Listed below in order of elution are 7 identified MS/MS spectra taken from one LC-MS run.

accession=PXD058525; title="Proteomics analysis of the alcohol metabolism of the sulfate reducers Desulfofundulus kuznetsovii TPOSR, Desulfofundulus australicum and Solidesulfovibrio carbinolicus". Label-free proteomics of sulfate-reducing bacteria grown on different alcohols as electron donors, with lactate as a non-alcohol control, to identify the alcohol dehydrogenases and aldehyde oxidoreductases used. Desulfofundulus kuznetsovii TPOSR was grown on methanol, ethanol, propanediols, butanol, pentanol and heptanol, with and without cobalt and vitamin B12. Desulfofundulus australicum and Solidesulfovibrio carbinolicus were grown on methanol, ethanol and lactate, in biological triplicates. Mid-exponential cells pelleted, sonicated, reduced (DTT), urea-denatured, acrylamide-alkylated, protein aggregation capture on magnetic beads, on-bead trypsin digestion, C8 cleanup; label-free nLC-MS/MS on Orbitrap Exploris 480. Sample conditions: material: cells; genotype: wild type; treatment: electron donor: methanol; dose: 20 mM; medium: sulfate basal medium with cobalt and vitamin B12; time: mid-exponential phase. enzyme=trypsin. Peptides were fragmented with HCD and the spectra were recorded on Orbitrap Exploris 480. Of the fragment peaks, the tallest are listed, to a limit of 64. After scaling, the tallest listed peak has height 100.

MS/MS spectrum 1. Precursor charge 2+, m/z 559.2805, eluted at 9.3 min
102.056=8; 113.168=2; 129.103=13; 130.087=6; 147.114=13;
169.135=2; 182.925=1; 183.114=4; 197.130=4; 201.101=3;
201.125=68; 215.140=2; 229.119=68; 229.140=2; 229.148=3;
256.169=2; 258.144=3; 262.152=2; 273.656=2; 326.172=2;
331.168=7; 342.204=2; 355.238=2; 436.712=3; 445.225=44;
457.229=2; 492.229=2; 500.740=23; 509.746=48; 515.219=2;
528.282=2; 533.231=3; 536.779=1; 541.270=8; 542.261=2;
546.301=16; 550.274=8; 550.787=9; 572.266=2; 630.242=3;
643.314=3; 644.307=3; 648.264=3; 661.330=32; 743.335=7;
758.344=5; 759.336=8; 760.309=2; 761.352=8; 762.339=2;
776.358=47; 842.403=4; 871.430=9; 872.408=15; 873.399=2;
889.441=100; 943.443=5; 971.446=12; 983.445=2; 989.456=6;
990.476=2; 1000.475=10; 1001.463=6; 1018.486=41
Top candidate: VELDDRNEK (0.99)
Bond coverage: 7 of 8
Peak labels: 102.056 [imm. E], 129.103 [y1-H2O], 130.087 [y1-NH3], 147.114 [y1], 201.125 [a2], 229.119 [b2], 258.144 [y2-H2O], 273.656 [y4 2+], 331.168 [y5 2+], 342.204 [b3], 436.712 [y7-NH3 2+], 445.225 [y7 2+], 457.229 [b4], 500.740 [y8-H2O 2+], 509.746 [y8 2+], 546.301 [y4], 550.274 [prec-H2O 2+], 643.314 [y5-H2O], 644.307 [y5-NH3], 661.330 [y5], 758.344 [y6-H2O], 759.336 [y6-NH3], 776.358 [y6], 842.403 [b7], 871.430 [y7-H2O], 872.408 [y7-NH3], 889.441 [y7], 971.446 [b8], 1000.475 [y8-H2O], 1001.463 [y8-NH3], 1018.486 [y8]

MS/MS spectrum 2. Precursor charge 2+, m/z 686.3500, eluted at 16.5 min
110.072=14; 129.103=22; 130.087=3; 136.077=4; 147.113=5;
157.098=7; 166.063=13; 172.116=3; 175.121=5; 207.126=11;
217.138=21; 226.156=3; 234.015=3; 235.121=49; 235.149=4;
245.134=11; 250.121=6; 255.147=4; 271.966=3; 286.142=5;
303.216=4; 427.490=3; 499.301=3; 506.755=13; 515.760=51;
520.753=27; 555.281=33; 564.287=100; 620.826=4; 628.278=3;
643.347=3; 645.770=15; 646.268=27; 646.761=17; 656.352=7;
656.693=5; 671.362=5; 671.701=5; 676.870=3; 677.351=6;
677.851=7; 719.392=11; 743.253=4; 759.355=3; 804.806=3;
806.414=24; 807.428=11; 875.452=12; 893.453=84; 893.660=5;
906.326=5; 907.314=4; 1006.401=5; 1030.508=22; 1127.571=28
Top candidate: MLPHSSGYINPR (0.99)
Bond coverage: 8 of 11
Peak labels: 110.072 [imm. H], 136.077 [imm. Y], 175.121 [y1], 207.126 [int PH-CO], 217.138 [a2], 235.121 [int PH], 245.134 [b2], 255.147 [y2-NH3], 499.301 [y4], 506.755 [y9-H2O 2+], 515.760 [y9 2+], 555.281 [y10-H2O 2+], 564.287 [y10 2+], 620.826 [y11 2+], 677.351 [prec-H2O 2+], 677.851 [prec-H2O 2+ isotope], 719.392 [y6], 806.414 [y7], 875.452 [y8-H2O], 893.453 [y8], 1030.508 [y9], 1127.571 [y10]

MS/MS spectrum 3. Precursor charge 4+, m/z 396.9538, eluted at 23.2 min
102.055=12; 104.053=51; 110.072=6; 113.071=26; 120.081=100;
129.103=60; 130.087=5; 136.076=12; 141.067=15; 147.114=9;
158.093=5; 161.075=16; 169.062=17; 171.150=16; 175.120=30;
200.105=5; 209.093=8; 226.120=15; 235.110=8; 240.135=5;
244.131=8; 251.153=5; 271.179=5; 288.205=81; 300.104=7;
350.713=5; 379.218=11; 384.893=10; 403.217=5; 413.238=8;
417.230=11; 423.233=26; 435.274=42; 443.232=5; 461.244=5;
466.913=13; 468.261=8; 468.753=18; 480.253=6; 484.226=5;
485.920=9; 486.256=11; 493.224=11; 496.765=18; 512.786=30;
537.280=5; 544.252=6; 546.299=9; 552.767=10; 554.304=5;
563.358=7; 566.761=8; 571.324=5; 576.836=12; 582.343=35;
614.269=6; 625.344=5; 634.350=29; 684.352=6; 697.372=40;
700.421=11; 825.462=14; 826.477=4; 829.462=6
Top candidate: EGMDKAQKDFFLR (0.99)
Bond coverage: 11 of 12
Peak labels: 102.055 [a1], 104.053 [imm. M], 120.081 [imm. F], 158.093 [y1-NH3], 169.062 [b2-H2O], 175.120 [y1], 200.105 [int AQ], 244.131 [int DK], 271.179 [y2-NH3], 288.205 [y2], 300.104 [b3-H2O], 384.893 [y9 3+], 413.238 [y6 2+], 423.233 [y10 3+], 435.274 [y3], 466.913 [y11 3+], 468.261 [y7-H2O 2+], 468.753 [y7-NH3 2+], 485.920 [y12 3+], 486.256 [y12 3+ isotope], 493.224 [b9-H2O 2+], 512.786 [y8 2+], 566.761 [b10-H2O 2+], 576.836 [y9 2+], 582.343 [y4], 614.269 [b6-H2O], 625.344 [y10-H2O 2+], 634.350 [y10 2+], 697.372 [y5], 825.462 [y6]

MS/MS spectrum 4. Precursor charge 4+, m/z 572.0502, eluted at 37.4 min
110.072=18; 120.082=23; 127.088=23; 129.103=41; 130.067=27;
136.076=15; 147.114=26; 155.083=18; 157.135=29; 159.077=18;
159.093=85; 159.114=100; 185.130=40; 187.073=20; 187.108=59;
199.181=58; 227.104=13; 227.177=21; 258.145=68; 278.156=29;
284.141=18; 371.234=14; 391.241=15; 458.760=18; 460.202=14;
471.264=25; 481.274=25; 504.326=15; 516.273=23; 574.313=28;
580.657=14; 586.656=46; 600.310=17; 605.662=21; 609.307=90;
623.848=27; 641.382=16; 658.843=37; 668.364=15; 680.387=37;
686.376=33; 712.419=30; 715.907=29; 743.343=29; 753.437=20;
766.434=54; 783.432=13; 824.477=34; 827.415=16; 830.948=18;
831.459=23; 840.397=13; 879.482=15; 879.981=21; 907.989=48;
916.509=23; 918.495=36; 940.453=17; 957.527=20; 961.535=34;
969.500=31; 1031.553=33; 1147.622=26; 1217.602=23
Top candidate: IIKESDPWVGEDGFAHLLMK (0.99)
Bond coverage: 13 of 19
Peak labels: 110.072 [imm. H], 120.082 [imm. F], 129.103 [y1-H2O], 147.114 [y1], 159.093 [imm. W], 199.181 [a2], 227.177 [b2], 278.156 [y2], 391.241 [y3], 458.760 [y8 2+], 504.326 [y4], 516.273 [y9 2+], 600.310 [y11-H2O 2+], 609.307 [y11 2+], 641.382 [y5], 658.843 [y12 2+], 668.364 [b6-H2O], 686.376 [b6], 712.419 [y6], 783.432 [b7], 916.509 [y8], 969.500 [b8], 1031.553 [y9], 1217.602 [y11]
Another precursor seems to contribute: SVALVGPETALVWHASHLGLAR (4+, m/z 571.82): 187.108 [b2], 258.145 [b3], 371.234 [b4], 753.437 [y7], 824.477 [y8], 961.535 [y9], 1147.622 [y10]

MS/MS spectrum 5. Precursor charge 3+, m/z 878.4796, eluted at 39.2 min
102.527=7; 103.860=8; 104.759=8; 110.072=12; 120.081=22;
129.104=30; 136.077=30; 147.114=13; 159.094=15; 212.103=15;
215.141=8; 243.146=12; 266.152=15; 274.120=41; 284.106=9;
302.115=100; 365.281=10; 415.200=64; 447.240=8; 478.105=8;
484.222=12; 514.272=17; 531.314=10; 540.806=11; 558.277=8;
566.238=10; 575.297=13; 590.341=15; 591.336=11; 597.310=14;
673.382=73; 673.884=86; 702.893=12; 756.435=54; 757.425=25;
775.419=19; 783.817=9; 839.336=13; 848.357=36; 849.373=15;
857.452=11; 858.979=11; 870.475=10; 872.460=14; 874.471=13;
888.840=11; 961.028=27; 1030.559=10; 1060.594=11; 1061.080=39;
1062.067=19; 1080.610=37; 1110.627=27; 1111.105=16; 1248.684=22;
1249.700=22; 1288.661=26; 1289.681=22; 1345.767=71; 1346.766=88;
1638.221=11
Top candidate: DWLVSIGFNKQPPAPNLPQDVVAK (0.90)
Bond coverage: 9 of 23
Peak labels: 120.081 [imm. F], 129.104 [y1-H2O], 147.114 [y1], 159.094 [imm. W], 212.103 [int PN], 243.146 [int NK], 266.152 [int PPA], 274.120 [a2], 284.106 [b2-H2O], 302.115 [b2], 415.200 [b3], 447.240 [int GFNK], 514.272 [b4], 531.314 [y5], 540.806 [y10 2+], 673.382 [y13 2+], 673.884 [y13 2+ isotope], 756.435 [y7], 872.460 [prec-H2O 3+], 1060.594 [y20 2+], 1080.610 [y10], 1248.684 [y12], 1288.661 [b11], 1345.767 [y13], 1346.766 [y13 isotope]

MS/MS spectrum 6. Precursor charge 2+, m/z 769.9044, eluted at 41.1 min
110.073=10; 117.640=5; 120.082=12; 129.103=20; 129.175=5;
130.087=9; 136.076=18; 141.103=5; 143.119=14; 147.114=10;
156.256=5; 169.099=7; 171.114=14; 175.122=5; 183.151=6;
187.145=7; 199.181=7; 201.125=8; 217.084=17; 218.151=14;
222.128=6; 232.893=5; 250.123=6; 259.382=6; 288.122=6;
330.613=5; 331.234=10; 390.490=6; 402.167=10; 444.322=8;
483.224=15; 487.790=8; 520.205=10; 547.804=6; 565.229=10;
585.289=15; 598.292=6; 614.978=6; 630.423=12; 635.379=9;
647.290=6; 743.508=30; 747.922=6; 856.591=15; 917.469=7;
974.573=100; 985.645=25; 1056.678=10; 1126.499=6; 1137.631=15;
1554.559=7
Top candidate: TDANYPIEIFSIR (0.99)
Bond coverage: 6 of 12
Peak labels: 120.082 [imm. F], 136.076 [imm. Y], 175.122 [y1], 217.084 [b2], 288.122 [b3], 402.167 [b4], 487.790 [y8 2+], 565.229 [b5], 635.379 [y5], 974.573 [y8], 1137.631 [y9]

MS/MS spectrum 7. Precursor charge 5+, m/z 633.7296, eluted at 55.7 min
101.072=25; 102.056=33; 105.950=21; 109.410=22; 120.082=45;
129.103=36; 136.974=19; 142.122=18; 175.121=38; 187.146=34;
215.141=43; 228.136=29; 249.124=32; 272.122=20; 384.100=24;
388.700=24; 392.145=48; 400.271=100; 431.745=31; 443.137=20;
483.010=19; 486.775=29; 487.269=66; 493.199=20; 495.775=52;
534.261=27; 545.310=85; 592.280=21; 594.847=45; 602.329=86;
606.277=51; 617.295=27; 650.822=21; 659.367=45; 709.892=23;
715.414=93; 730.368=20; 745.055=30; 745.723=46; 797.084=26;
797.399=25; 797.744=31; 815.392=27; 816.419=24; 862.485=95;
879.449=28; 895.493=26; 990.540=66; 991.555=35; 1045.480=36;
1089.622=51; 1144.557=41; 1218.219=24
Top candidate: ITFEDVAGVDEAKEELTEVVQFLSDPKR (0.99)
Bond coverage: 14 of 27
Peak labels: 101.072 [imm. Q], 102.056 [imm. E], 120.082 [imm. F], 175.121 [y1], 187.146 [a2], 215.141 [b2], 228.136 [int VQ], 249.124 [int TF], 392.145 [int FED], 400.271 [y3], 431.745 [y7 2+], 486.775 [y8-H2O 2+], 487.269 [y8-NH3 2+], 493.199 [int TFED], 495.775 [y8 2+], 545.310 [y9 2+], 594.847 [y10 2+], 602.329 [y5], 606.277 [b5], 659.367 [y11 2+], 709.892 [y12 2+], 715.414 [y6], 745.055 [y19 3+], 797.084 [y21 3+], 815.392 [b8-H2O], 862.485 [y7], 990.540 [y8], 1089.622 [y9]